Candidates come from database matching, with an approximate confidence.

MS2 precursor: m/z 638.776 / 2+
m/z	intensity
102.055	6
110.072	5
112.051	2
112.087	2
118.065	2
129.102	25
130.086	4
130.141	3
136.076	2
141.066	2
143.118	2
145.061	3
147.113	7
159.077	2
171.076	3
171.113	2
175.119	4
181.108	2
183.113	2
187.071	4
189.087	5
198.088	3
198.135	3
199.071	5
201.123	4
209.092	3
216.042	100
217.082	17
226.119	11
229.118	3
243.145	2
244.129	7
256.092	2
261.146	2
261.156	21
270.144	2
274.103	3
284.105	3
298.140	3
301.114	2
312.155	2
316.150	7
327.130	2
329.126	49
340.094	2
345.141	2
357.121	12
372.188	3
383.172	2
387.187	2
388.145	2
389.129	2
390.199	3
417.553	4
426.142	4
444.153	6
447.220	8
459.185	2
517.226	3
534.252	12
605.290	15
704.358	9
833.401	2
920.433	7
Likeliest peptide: Y(+79.97)LSEVASGENK (confident, 99%)
Molecular formula: C51H82N13O23P | Calculated mass: 1275.5384 Da | Explained intensity: 85% | Cleavages seen: 9 of 10 | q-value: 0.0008 | Taxon: Mus musculus | Neutral mass: 1275.537 Da
Ions assigned: 147.113 -> y1 | 261.156 -> y2 | 390.199 -> y3 | 447.220 -> y4 | 534.252 -> y5 | 605.290 -> y6 | 704.358 -> y7 | 833.401 -> y8 | 920.433 -> y9 | 357.121 -> b2 | 444.153 -> b3 | 129.102 -> y1-H2O | 130.086 -> y1-NH3 | 243.145 -> y2-H2O | 244.129 -> y2-NH3 | 372.188 -> y3-H2O | 517.226 -> y5-NH3 | 426.142 -> b3-H2O | 216.042 -> a1 | 329.126 -> a2 | 141.066 -> internal AS-H2O | 143.118 -> internal VA-CO | 145.061 -> internal SG | 159.077 -> internal AS | 171.113 -> internal VA | 183.113 -> internal LS-H2O | 187.071 -> internal GE | 189.087 -> internal SE-CO | 199.071 -> internal SE-H2O | 201.123 -> internal LS | 217.082 -> internal SE | 229.118 -> internal EV | 256.092 -> internal SGE-H2O | 274.103 -> internal SGE | 298.140 -> internal SEV-H2O | 301.114 -> internal GEN | 316.150 -> internal SEV | 345.141 -> internal ASGE | 387.187 -> internal SEVA | 388.145 -> internal SGEN | 102.055 -> immonium E | 136.076 -> immonium Y

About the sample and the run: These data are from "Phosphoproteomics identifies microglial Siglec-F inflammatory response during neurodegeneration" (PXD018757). Source species: Mus musculus. Experimental condition: method: TMT labelled, phosphopeptide enrichment, LC-MS/MS; extract: phosphotyrosine enrichment. Proteolysis was carried out with trypsin. The fragmentation method was HCD.